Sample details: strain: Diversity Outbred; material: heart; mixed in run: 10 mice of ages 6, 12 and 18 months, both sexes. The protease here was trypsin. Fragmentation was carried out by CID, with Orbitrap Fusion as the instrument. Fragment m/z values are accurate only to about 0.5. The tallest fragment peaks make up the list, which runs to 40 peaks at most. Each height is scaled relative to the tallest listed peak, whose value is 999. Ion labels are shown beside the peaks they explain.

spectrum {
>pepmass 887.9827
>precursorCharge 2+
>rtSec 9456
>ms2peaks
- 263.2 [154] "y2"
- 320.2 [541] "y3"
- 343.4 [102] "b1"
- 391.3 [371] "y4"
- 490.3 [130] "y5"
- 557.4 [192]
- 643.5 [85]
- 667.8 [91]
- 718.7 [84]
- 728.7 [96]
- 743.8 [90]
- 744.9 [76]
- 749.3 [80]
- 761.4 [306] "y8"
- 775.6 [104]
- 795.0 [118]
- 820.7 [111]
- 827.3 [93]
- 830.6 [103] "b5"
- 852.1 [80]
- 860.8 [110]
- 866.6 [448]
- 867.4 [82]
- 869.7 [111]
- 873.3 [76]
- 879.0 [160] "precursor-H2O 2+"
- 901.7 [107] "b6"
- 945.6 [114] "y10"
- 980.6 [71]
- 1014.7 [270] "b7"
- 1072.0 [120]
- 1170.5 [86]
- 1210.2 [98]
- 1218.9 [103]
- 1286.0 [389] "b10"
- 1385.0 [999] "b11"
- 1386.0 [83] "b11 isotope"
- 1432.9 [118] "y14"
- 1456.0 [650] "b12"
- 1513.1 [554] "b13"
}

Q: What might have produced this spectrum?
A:
1. [TMT6plex]-IPNIYAIGDVVAGPM[Oxidation] (prob. 0.98)

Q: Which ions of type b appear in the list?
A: b1, b5, b6, b7, b10, b11, b12 and b13.

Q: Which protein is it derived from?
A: Dihydrolipoyl dehydrogenase, mitochondrial (Dld, O08749), residues 347 to 361.

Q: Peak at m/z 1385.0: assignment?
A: m/z 1385.0 is due to b11, that is, the first 11 residues (IPNIYAIGDVV), charge 1+.

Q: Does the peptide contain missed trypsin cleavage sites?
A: There are none.